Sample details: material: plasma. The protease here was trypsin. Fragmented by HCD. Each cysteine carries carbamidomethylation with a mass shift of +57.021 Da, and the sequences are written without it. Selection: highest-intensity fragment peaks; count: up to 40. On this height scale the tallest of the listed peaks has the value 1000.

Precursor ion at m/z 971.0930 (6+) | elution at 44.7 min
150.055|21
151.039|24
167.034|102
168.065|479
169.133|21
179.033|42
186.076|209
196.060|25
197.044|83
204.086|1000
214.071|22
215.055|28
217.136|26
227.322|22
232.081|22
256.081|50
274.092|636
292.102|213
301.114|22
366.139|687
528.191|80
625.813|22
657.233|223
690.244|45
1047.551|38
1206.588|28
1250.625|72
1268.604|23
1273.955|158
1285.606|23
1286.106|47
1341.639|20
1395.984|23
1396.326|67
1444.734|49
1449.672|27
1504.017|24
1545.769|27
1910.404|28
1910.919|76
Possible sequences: no peptide assigned